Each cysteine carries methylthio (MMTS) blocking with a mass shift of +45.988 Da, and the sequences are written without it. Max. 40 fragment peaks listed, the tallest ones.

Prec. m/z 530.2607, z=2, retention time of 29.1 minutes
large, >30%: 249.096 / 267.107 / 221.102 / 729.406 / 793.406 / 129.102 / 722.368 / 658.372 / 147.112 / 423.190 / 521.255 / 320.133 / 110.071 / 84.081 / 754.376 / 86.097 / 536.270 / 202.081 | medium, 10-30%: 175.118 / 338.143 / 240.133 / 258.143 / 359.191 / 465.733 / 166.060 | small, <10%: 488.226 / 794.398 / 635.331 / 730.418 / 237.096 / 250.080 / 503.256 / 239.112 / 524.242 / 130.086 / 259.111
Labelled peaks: 147.112 = y1+ +K, 423.190 = y3+ +M[Oxidation]E, 536.270 = y4+ +I, 722.368 = y6+ +SV, 793.406 = y7+ +A, 465.733 = y8++ +H, 267.107 = b2+ +EH, 338.143 = b3+ +A, 524.242 = b5+ +SV, 129.102 = y1-H2O+, 130.086 = y1-NH3+, 258.143 = y2-H2O+, 359.191 = y3-CH4SO+, 658.372 = y6-CH4SO+, 729.406 = y7-CH4SO+, 249.096 = b2-H2O+, 320.133 = b3-H2O+, 239.112 = a2+, 521.255 = p-H2O++, 84.081 = K-NH3 immonium, 86.097 = L/I immonium, 110.071 = H immonium
Best match: EHASVIM[Oxidation]EK (99%)
PTMs: oxidation on M7; Monoisotopic mass: 1058.5066 Da; Share of listed intensity explained: 75%; Backbone bonds with an ion: 6 of 8; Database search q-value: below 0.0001; Source protein: eIF-2-alpha kinase activator GCN1 (GCN1, P33892); Position in protein: 669-677; Organism: Saccharomyces cerevisiae; Precursor neutral mass: 1058.507 Da; Residues whose order the peaks leave open: S4-V5, M7-E8

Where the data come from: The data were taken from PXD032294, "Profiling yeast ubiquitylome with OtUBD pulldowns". Species sampled: Saccharomyces cerevisiae. Sample details: material: whole cell lysate, affinity pulldown eluate; medium: YPD; time: mid-exponential phase. Digestion enzyme: trypsin. Which instrument? Q Exactive.